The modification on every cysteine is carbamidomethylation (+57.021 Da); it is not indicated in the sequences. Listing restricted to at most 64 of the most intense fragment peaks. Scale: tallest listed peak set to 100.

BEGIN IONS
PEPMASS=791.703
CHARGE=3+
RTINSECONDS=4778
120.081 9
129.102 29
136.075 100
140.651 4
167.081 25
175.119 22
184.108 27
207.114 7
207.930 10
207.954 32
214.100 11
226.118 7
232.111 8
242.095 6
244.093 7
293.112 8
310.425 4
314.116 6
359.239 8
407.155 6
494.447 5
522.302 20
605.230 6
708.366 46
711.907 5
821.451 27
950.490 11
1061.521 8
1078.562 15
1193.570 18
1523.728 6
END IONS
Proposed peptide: QMAYENLSDKDQELGEYLAR, probability 90%
Modified residues: none
Explained intensity: 65%
Backbone bonds with an ion: 9 of 19
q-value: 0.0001
From protein: Secretogranin-2 (SCG2, A0ABI7XXW6)
Observed mass: 2372.087 Da
Labelled peaks: 136.08 -> imm. Y | 175.12 -> y1 | 232.11 -> a2 | 242.10 -> b2-H2O | 244.09 -> int EN | 293.11 -> int YE | 314.12 -> b3-NH3 | 359.24 -> y3 | 407.16 -> int YEN | 522.30 -> y4 | 605.23 -> b5-H2O | 708.37 -> y6 | 821.45 -> y7 | 950.49 -> y8 | 1061.52 -> y9-NH3 | 1078.56 -> y9 | 1193.57 -> y10 | 1523.73 -> y13

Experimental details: Material from Felis catus was analysed. The sample: material: brain tissue; health: healthy. Protease: trypsin. Mass spectrometer: Q Exactive HF. Fragmentation method: HCD.